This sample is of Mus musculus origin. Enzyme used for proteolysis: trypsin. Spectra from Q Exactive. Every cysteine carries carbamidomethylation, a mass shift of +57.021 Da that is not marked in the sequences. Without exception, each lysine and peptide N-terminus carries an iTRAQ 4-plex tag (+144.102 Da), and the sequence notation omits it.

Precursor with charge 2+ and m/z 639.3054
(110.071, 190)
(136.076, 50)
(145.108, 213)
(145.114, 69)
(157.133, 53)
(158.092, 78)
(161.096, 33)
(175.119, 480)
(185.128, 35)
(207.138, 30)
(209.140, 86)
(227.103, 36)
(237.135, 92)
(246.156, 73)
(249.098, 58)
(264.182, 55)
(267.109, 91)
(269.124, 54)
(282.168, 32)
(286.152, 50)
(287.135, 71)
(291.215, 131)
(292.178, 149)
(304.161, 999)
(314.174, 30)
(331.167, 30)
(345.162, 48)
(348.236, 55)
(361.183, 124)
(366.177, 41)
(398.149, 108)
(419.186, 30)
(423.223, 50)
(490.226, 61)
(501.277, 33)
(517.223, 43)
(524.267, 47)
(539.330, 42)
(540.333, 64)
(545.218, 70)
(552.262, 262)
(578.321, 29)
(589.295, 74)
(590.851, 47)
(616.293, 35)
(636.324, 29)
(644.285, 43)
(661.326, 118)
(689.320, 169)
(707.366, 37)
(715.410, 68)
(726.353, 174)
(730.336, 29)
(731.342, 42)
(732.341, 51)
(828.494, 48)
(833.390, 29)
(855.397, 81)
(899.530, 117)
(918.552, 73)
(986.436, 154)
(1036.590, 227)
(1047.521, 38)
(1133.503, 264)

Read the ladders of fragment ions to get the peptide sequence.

The uncharged mass of the precursor at m/z 639.3054 (2+) is 1276.596 Da.

y ladder, read from the C-terminal end, beginning with water plus a proton (19.018):
y1 175.119: +156.101 = R
y2 304.161: +129.042 = E
y3 419.186: +115.025 = D
y4 490.226: +71.040 = A
y5 589.295: +99.069 = V
y6 726.353: +137.058 = H
y7 855.397: +129.044 = E
y8 986.436: +131.039 = M
Interval from the last y ion to the full peptide (MH+): 291.17 = F with the terminal +144.10

Start at 1.007 (a proton) and follow the b series from the N-terminus:
b1 292.178: +291.171 = F with the terminal +144.10
b2 423.223: +131.045 = M
b3 552.262: +129.039 = E
b4 689.320: +137.058 = H

Peptide matched to the spectrum: FMEHVADER, computed mass 1276.599 Da.

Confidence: 99%
Peaks accounted for: 110.07 = imm(H), 145.11 = intact tag, 158.09 = y1-17, 175.12 = y1, 209.14 = internal-HV-28, 237.14 = internal-HV, 249.10 = internal-EH-18, 264.18 = a1, 267.11 = internal-EH, 286.15 = y2-18, 287.14 = y2-17, 292.18 = b1, 304.16 = y2, 345.16 = b4^2, 366.18 = internal-EHV, 398.15 = internal-MEH, 419.19 = y3, 423.22 = b2, 490.23 = y4, 524.27 = a3, 552.26 = b3, 589.30 = y5, 661.33 = a4, 689.32 = b4, 726.35 = y6, 855.40 = y7, 986.44 = y8